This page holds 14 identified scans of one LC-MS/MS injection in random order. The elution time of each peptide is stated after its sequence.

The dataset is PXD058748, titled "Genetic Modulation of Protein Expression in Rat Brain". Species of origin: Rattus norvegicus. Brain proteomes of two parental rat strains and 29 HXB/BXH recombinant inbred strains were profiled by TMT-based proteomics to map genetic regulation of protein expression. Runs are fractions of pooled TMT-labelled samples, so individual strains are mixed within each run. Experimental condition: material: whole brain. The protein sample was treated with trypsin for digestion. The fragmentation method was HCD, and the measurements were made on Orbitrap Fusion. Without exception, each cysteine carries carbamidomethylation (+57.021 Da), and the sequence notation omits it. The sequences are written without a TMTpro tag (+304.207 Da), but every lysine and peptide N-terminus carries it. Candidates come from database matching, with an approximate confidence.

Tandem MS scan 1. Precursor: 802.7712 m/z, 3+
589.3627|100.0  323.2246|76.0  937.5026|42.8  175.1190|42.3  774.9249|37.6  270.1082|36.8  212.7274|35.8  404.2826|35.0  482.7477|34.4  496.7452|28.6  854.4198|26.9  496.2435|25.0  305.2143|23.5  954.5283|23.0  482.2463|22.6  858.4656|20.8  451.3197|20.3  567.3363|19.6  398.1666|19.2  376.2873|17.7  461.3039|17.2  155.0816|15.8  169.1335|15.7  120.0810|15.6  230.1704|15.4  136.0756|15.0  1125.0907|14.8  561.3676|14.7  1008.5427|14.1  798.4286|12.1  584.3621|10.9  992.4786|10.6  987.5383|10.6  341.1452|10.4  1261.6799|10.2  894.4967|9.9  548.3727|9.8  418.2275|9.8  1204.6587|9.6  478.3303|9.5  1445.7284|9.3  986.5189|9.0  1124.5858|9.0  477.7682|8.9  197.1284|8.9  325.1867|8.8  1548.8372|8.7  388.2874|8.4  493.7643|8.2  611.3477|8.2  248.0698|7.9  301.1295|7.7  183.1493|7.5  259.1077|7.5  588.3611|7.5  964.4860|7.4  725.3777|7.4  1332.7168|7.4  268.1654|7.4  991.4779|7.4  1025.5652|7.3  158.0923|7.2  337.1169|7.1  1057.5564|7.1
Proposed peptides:
- VGQPGDAGAAGPVAPLCPGRVR - 0.99
Peak identities: 155.0816 int(PG), 158.0923 y1-NH3, 169.1335 int(PV-CO), 175.1190 y1, 197.1284 int(PV), 268.1654 int(PVA), 270.1082 int(PGD), 305.2143 cleaved tag, 325.1867 int(AGPV), 341.1452 int(PGDA), 376.2873 a1, 398.1666 int(QPGD), 404.2826 b1, 461.3039 b2, 477.7682 y8++, 561.3676 a3, 567.3363 y5-NH3, 584.3621 y5, 589.3627 b3, 611.3477 y11++, 774.9249 y16++, 858.4656 b6, 937.5026 y8-NH3, 954.5283 y8, 986.5189 b8, 1008.5427 y9-NH3, 1025.5652 y9, 1057.5564 b9, 1204.6587 y11-NH3, 1261.6799 y12-NH3, 1332.7168 y13-NH3, 1548.8372 y16
RT: 40.9 min

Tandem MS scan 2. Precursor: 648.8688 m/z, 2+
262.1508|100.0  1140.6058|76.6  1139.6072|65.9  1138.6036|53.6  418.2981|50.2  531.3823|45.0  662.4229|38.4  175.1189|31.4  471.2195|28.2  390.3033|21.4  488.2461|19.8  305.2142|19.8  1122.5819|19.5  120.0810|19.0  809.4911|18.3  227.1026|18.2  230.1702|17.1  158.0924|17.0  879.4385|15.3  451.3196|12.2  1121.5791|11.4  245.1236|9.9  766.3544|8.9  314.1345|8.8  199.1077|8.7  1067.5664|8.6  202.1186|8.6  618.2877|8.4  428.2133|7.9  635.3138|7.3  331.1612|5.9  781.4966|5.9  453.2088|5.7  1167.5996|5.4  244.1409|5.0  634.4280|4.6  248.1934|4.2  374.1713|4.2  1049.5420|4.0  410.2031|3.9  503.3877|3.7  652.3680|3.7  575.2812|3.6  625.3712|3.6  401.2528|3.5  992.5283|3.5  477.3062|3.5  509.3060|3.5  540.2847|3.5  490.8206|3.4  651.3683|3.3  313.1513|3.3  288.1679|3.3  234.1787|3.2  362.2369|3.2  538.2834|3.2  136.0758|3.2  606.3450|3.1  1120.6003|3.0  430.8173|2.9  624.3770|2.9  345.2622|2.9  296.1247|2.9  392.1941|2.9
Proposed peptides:
- LLMFPESR - 0.99
Peak identities: 120.0810 Imm-F, 158.0924 y1-NH3, 175.1189 y1, 199.1077 int(PE-CO), 227.1026 int(PE), 244.1409 y2-H2O, 245.1236 y2-NH3, 262.1508 y2, 296.1247 int(PES-H2O), 305.2142 cleaved tag, 314.1345 int(PES), 374.1713 y3-NH3, 390.3033 a1, 418.2981 b1, 471.2195 y4-NH3, 488.2461 y4, 503.3877 a2, 531.3823 b2, 618.2877 y5-NH3, 634.4280 a3, 635.3138 y5, 662.4229 b3, 766.3544 y6, 781.4966 a4, 809.4911 b4, 879.4385 y7
RT: 64.8 min

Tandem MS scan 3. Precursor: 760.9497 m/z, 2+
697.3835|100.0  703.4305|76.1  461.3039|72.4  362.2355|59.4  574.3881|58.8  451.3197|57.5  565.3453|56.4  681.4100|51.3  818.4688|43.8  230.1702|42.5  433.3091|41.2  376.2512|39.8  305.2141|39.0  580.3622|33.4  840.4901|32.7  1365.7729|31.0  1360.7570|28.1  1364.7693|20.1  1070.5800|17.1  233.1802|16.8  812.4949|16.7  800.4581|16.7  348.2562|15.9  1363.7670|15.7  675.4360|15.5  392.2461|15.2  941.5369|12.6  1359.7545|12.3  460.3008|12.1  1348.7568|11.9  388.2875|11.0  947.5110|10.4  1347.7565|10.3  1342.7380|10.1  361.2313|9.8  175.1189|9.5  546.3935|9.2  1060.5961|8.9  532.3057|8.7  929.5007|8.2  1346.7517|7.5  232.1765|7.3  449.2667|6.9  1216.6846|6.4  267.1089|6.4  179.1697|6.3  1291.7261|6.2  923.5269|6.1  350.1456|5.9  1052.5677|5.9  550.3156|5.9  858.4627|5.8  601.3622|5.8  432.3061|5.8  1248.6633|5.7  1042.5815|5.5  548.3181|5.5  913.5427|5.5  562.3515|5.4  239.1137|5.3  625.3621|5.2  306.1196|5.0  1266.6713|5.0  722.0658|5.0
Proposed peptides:
- GVLEHTEK - 0.99
Peak identities: 239.1137 int(HT), 267.1089 int(EH), 305.2141 cleaved tag, 362.2355 b1, 433.3091 a2, 451.3197 y1, 461.3039 b2, 546.3935 a3, 562.3515 y2-H2O, 574.3881 b3, 580.3622 y2, 675.4360 a4, 681.4100 y3, 703.4305 b4, 800.4581 y4-H2O, 812.4949 a5, 818.4688 y4, 840.4901 b5, 913.5427 a6, 923.5269 b6-H2O, 929.5007 y5-H2O, 941.5369 b6, 947.5110 y5, 1042.5815 y6-H2O, 1052.5677 b7-H2O, 1060.5961 y6, 1070.5800 b7
RT: 19.3 min

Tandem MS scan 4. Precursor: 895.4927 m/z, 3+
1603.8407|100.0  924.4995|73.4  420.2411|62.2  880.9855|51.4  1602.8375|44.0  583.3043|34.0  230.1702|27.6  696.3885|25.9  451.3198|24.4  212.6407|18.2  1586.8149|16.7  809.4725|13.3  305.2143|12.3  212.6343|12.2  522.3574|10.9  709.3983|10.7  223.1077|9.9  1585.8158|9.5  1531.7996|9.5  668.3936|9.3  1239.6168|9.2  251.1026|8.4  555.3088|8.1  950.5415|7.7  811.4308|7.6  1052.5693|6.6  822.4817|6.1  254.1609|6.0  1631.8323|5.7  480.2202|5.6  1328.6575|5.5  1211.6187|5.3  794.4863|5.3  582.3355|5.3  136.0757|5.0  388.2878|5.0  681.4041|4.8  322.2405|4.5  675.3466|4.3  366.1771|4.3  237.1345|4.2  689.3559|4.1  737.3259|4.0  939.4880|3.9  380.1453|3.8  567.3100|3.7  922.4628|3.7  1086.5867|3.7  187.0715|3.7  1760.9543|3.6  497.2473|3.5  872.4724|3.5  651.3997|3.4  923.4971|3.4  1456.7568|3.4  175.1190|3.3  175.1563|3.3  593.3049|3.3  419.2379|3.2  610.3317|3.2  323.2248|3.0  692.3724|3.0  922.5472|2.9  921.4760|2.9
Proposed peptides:
- DYIIDPRENIVIQCEAK - 0.99
Peak identities: 136.0757 Imm-Y, 254.1609 int(PR), 305.2143 cleaved tag, 420.2411 b1, 451.3198 y1, 497.2473 int(PREN), 522.3574 y2, 555.3088 a2, 583.3043 b2, 610.3317 int(PRENI), 651.3997 y3, 668.3936 a3, 696.3885 b3, 709.3983 int(PRENIV), 809.4725 b4, 811.4308 y4, 872.4724 y12-NH3++, 880.9855 y12++, 921.4760 y5-H2O, 922.4628 y5-NH3, 924.4995 b5, 939.4880 y5, 1052.5693 y6, 1760.9543 y12
RT: 62.5 min

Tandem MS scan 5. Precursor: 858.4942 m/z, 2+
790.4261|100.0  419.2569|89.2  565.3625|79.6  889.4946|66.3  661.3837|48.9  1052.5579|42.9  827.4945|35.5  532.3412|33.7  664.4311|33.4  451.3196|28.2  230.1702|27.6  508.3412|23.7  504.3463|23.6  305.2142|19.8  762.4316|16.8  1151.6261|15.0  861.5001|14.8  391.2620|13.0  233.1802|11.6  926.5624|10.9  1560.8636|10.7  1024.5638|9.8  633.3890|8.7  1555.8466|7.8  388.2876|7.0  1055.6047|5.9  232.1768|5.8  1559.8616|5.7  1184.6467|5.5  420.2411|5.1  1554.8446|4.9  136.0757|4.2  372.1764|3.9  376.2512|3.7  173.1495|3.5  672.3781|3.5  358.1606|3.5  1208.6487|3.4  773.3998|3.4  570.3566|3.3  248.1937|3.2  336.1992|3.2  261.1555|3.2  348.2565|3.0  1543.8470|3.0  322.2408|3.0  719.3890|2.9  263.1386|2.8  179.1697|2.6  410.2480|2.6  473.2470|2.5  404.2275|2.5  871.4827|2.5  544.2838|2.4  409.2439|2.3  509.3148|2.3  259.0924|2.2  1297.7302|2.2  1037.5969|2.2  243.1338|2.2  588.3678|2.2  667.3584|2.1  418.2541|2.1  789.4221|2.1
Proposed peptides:
- NIEEVYVGGK - 0.99
Peak identities: 136.0757 Imm-Y, 243.1338 int(IE), 259.0924 int(EE), 263.1386 int(VY), 305.2142 cleaved tag, 358.1606 int(EEV), 372.1764 int(IEE), 391.2620 a1, 419.2569 b1, 451.3196 y1, 504.3463 a2, 508.3412 y2, 532.3412 b2, 565.3625 y3, 633.3890 a3, 661.3837 b3, 664.4311 y4, 762.4316 a4, 773.3998 b4-NH3, 790.4261 b4, 827.4945 y5, 861.5001 a5, 871.4827 b5-H2O, 889.4946 b5, 926.5624 y6, 1024.5638 a6, 1037.5969 y7-H2O, 1052.5579 b6, 1055.6047 y7, 1151.6261 b7, 1184.6467 y8, 1208.6487 b8, 1297.7302 y9
RT: 48.2 min

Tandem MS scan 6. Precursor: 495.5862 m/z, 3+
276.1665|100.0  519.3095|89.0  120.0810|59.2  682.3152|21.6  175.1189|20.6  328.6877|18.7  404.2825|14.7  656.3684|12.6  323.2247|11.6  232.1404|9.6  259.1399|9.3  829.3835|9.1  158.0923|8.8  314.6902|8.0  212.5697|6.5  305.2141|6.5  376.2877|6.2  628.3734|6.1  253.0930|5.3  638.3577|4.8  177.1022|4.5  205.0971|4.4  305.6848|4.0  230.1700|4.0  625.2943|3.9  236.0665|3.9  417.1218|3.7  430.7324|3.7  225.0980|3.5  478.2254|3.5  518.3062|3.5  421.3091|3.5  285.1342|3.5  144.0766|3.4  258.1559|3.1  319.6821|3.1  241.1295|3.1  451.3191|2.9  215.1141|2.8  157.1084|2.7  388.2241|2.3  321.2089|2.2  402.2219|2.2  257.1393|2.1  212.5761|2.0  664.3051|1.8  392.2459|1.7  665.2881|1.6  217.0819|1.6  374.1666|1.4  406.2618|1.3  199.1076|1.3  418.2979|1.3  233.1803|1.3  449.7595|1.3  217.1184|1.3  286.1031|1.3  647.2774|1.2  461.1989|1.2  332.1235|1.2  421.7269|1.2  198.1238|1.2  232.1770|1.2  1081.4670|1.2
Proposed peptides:
- VDHFGFSDTR - 0.99
Peak identities: 120.0810 Imm-F, 157.1084 y1-H2O, 158.0923 y1-NH3, 175.1189 y1, 177.1022 int(FG-CO), 205.0971 int(FG), 217.0819 int(DT), 225.0980 int(DH-CO), 253.0930 int(DH), 257.1393 int(HF-CO), 258.1559 y2-H2O, 259.1399 y2-NH3, 276.1665 y2, 285.1342 int(HF), 305.2141 cleaved tag, 319.6821 b3-H2O++, 328.6877 b3++, 374.1666 y3-NH3, 376.2877 a1, 402.2219 b4++, 404.2825 b1, 421.7269 b5-H2O++, 430.7324 b5++, 461.1989 y4-NH3, 478.2254 y4, 519.3095 b2, 625.2943 y5, 628.3734 a3, 638.3577 b3-H2O, 656.3684 b3, 664.3051 y6-H2O, 665.2881 y6-NH3, 682.3152 y6, 829.3835 y7, 1081.4670 y9
RT: 32.5 min

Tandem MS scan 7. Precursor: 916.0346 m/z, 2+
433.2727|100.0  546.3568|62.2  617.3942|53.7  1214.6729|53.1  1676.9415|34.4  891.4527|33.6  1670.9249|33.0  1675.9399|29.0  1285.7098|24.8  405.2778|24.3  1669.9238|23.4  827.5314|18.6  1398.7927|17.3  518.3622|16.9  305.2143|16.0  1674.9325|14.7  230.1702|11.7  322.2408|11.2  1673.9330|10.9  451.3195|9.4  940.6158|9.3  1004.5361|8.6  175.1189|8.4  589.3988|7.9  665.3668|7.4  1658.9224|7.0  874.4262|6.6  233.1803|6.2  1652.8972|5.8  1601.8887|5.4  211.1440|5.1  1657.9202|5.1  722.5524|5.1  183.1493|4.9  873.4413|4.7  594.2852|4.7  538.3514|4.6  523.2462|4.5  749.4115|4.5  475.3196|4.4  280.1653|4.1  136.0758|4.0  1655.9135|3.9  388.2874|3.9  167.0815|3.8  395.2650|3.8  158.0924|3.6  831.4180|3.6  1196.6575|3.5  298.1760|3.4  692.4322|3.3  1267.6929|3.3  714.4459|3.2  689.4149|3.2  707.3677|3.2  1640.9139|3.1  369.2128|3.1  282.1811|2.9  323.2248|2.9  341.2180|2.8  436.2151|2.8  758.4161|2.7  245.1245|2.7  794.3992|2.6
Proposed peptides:
- QLAPLLPSLASSSSR - 0.99
Peak identities: 158.0924 y1-NH3, 175.1189 y1, 183.1493 int(PL-CO), 211.1440 int(PL), 245.1245 y2-NH3, 280.1653 int(LPS-H2O), 282.1811 int(LAP), 298.1760 int(LPS), 305.2143 cleaved tag, 369.2128 int(PSLA), 395.2650 int(LAPL), 405.2778 a1, 433.2727 b1, 436.2151 y4, 518.3622 a2, 523.2462 y5, 546.3568 b2, 589.3988 a3, 594.2852 y6, 617.3942 b3, 707.3677 y7, 714.4459 b4, 794.3992 y8, 827.5314 b5, 873.4413 y9-H2O, 874.4262 y9-NH3, 891.4527 y9, 940.6158 b6, 1004.5361 y10, 1196.6575 y12-H2O, 1214.6729 y12, 1267.6929 y13-H2O, 1285.7098 y13, 1398.7927 y14
RT: 71.9 min

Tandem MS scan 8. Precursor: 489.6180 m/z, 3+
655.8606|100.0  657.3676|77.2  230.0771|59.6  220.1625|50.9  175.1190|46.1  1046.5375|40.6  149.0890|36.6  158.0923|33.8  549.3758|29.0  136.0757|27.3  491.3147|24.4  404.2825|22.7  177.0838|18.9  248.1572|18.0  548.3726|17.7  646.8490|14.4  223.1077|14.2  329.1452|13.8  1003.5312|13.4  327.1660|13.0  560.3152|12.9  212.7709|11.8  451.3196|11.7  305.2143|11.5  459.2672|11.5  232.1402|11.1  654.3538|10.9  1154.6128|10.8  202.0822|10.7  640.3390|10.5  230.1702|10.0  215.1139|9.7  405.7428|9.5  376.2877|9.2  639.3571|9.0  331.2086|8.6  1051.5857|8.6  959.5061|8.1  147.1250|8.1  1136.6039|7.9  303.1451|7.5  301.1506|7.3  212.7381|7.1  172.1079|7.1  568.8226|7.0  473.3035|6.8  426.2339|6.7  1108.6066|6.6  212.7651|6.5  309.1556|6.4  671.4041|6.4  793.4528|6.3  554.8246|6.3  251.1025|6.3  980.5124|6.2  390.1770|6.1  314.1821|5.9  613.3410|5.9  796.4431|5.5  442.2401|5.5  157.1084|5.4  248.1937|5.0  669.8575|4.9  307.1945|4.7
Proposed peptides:
- VSYRPTQVGR - 0.99
Peak identities: 136.0757 Imm-Y, 157.1084 y1-H2O, 158.0923 y1-NH3, 175.1190 y1, 215.1139 y2-NH3, 223.1077 int(SY-CO), 232.1402 y2, 251.1025 int(SY), 305.2143 cleaved tag, 309.1556 int(PTQ-H2O), 314.1821 y3-NH3, 327.1660 int(PTQ), 331.2086 y3, 376.2877 a1, 404.2825 b1, 405.7428 b4++, 426.2339 int(PTQV), 442.2401 y4-NH3, 459.2672 y4, 473.3035 b2-H2O, 491.3147 b2, 560.3152 y5, 568.8226 b7++, 639.3571 y6-H2O, 640.3390 y6-NH3, 657.3676 y6, 793.4528 b4-NH3, 796.4431 y7-NH3, 959.5061 y8-NH3, 1046.5375 y9-NH3
RT: 14.6 min

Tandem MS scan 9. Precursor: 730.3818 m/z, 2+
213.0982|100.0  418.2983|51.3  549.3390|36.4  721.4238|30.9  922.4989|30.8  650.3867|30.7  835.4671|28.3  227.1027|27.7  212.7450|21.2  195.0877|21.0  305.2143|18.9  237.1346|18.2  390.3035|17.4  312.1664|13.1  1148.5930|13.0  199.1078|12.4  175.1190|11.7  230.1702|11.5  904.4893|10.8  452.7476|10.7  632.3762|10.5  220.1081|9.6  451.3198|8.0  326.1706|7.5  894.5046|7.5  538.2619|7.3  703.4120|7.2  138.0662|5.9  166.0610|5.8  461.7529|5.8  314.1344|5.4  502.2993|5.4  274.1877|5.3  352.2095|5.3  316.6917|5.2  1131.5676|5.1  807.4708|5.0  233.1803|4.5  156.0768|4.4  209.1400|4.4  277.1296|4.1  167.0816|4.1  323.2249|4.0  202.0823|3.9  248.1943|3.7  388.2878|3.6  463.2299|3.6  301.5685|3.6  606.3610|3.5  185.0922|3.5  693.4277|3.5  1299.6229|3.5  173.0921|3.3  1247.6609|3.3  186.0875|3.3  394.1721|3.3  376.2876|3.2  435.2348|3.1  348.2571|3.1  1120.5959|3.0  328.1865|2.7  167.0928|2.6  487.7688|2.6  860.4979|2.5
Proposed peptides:
- LMTANSPEVHG - 0.99
Peak identities: 167.0816 int(SP-H2O), 173.0921 int(TA), 185.0922 int(SP), 186.0875 int(AN), 195.0877 y2-H2O, 199.1078 int(PE-CO), 202.0823 int(NS), 209.1400 int(VH-CO), 213.0982 y2, 227.1027 int(PE), 237.1346 int(VH), 305.2143 cleaved tag, 312.1664 y3, 314.1344 int(SPE), 326.1706 int(PEV), 390.3035 a1, 418.2983 b1, 463.2299 int(PEVH), 538.2619 y5, 549.3390 b2, 632.3762 b3-H2O, 650.3867 b3, 693.4277 a4, 703.4120 b4-H2O, 721.4238 b4, 807.4708 a5, 835.4671 b5, 894.5046 a6, 904.4893 b6-H2O, 922.4989 b6, 1120.5959 a8, 1131.5676 b8-NH3, 1148.5930 b8, 1247.6609 b9
RT: 33.2 min

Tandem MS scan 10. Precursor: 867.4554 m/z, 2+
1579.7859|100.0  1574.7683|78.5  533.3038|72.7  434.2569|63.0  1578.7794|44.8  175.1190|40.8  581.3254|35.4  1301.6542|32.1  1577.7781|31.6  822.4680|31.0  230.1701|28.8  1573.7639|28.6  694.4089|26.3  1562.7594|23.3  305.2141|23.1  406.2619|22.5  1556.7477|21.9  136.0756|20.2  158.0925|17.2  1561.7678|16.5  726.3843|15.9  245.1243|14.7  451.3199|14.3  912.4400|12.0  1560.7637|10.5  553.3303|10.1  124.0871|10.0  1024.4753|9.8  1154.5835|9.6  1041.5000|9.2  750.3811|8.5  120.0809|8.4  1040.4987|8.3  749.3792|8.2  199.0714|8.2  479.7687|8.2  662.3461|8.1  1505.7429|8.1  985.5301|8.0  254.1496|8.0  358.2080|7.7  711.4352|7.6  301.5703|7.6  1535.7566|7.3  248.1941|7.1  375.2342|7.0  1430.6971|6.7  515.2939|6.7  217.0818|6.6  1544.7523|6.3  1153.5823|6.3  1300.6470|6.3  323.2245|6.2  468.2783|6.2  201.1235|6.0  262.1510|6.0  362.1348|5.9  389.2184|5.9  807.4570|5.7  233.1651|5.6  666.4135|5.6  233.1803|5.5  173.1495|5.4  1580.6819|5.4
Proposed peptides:
- EFLQYSEGTLSR - 0.99
Peak identities: 120.0809 Imm-F, 136.0756 Imm-Y, 158.0925 y1-NH3, 175.1190 y1, 199.0714 int(SE-H2O), 201.1235 int(LS), 217.0818 int(SE), 245.1243 y2-NH3, 262.1510 y2, 305.2141 cleaved tag, 358.2080 y3-NH3, 375.2342 y3, 389.2184 int(FLQ), 406.2619 a1, 434.2569 b1, 515.2939 y5-H2O, 533.3038 y5, 553.3303 a2, 581.3254 b2, 662.3461 y6, 666.4135 a3, 694.4089 b3, 749.3792 y7, 822.4680 b4, 912.4400 y8, 985.5301 b5, 1040.4987 y9, 1041.5000 y9 13C, 1153.5823 y10, 1300.6470 y11
RT: 54.7 min

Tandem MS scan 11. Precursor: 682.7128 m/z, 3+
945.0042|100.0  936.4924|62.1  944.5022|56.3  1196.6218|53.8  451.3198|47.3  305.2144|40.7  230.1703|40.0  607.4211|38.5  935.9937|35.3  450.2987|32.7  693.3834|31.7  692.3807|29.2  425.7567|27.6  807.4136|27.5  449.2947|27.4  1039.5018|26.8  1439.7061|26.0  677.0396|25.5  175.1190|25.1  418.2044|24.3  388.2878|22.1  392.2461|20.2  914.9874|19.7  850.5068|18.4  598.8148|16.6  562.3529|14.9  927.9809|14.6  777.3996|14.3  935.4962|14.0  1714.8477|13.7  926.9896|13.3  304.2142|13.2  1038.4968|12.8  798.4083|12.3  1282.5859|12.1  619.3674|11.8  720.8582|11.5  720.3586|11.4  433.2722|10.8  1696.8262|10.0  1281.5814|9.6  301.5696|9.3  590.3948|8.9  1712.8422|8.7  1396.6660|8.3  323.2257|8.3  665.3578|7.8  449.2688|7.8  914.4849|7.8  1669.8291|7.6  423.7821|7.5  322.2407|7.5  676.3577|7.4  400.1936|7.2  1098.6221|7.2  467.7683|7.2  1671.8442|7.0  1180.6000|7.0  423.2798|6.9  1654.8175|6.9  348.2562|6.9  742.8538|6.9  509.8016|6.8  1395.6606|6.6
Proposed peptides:
- SGLSREFDQDRK - 0.99
Peak identities: 304.2142 y2++, 305.2144 cleaved tag, 392.2461 b1, 400.1936 int(QDR), 425.7567 y4++, 449.2688 b2, 451.3198 y1, 467.7683 b6++, 562.3529 b3, 590.3948 y2-NH3, 598.8148 b8++, 607.4211 y2, 677.0396 precursor-NH3+++, 720.3586 b10++, 720.8582 b10++ 13C, 798.4083 b11++, 850.5068 y4, 1196.6218 b8, 1439.7061 b10
RT: 20.1 min

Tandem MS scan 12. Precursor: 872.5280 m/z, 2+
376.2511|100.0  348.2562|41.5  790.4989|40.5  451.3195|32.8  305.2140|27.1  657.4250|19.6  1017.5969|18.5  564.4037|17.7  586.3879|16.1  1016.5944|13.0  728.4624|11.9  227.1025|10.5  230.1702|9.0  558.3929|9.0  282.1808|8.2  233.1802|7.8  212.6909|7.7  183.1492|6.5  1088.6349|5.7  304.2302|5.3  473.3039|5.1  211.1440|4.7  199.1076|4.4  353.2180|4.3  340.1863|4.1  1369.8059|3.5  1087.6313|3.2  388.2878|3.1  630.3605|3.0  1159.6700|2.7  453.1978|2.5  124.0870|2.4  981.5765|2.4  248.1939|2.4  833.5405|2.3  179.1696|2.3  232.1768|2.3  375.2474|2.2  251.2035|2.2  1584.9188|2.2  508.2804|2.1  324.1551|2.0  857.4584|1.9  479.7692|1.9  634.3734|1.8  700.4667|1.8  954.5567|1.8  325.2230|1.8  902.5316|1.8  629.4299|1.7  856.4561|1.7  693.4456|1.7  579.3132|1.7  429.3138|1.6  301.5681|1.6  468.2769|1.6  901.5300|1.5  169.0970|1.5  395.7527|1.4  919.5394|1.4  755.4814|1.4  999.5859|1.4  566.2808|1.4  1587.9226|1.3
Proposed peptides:
- APIAAPEPELK - 0.99
Peak identities: 169.0970 int(AP), 183.1492 int(PI-CO), 199.1076 int(PE-CO), 211.1440 int(PI), 227.1025 int(PE), 282.1808 int(PIA), 305.2140 cleaved tag, 324.1551 int(PEP), 340.1863 int(PEL), 348.2562 a1, 353.2180 int(PIAA), 376.2511 b1, 451.3195 y1, 453.1978 int(PEPE), 473.3039 b2, 558.3929 a3, 564.4037 y2, 566.2808 int(PEPEL), 579.3132 int(PIAAPE), 586.3879 b3, 629.4299 a4, 657.4250 b4, 693.4456 y3, 700.4667 a5, 728.4624 b5, 790.4989 y4, 901.5300 y5-H2O, 902.5316 y5-H2O 13C, 919.5394 y5, 954.5567 b7, 1016.5944 y6, 1087.6313 y7
RT: 54.0 min

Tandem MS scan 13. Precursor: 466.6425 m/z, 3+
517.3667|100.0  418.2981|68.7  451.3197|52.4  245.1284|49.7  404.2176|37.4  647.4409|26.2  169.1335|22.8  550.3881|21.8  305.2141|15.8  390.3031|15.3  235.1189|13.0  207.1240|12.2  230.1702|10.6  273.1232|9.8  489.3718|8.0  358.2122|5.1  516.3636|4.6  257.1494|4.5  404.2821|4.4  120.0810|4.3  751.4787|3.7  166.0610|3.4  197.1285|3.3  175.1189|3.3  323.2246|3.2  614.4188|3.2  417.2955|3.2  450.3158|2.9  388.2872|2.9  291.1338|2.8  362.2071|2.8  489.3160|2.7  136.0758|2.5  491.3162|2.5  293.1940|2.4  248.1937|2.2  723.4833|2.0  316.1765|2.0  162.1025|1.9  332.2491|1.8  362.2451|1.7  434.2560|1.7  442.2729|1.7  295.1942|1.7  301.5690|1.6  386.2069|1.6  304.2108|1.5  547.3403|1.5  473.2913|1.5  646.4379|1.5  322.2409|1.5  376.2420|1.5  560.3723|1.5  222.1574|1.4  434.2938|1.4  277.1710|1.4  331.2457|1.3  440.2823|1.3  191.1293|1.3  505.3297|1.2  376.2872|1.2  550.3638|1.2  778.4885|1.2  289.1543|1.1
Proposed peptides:
- LVPHPVK - 0.95
Peak identities: 169.1335 int(VP-CO), 197.1285 int(VP), 207.1240 int(PH-CO), 235.1189 int(PH), 305.2141 cleaved tag, 376.2420 b4++, 390.3031 a1, 418.2981 b1, 434.2938 y1-NH3, 451.3197 y1, 489.3718 a2, 517.3667 b2, 550.3881 y2, 614.4188 b3, 647.4409 y3, 723.4833 a4, 751.4787 b4
RT: 33.1 min

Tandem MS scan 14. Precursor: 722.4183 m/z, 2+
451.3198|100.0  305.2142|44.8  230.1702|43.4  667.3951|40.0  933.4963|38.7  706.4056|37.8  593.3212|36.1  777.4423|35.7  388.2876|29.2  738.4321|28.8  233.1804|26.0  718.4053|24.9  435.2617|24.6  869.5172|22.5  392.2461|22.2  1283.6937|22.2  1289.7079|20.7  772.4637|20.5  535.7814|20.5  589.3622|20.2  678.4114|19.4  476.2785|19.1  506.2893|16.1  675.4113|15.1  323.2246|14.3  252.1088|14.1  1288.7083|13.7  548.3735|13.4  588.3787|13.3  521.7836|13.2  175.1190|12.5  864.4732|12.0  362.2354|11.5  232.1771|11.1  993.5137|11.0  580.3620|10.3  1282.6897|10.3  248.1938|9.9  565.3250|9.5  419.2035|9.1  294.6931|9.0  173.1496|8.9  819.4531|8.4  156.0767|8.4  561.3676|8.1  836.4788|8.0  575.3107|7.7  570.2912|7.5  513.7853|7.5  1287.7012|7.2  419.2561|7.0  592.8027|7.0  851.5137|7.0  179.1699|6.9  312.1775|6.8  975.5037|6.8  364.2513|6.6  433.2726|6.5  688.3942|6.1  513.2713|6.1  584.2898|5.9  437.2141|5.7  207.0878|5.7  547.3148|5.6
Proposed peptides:
- SNSLASEK - 0.99
Peak identities: 305.2142 cleaved tag, 364.2513 a1, 392.2461 b1, 451.3198 y1, 506.2893 b2, 565.3250 a3, 575.3107 b3-H2O, 580.3620 y2, 593.3212 b3, 667.3951 y3, 678.4114 a4, 688.3942 b4-H2O, 706.4056 b4, 738.4321 y4, 777.4423 b5, 836.4788 a6, 851.5137 y5, 864.4732 b6, 975.5037 b7-H2O, 993.5137 b7
RT: 18.5 min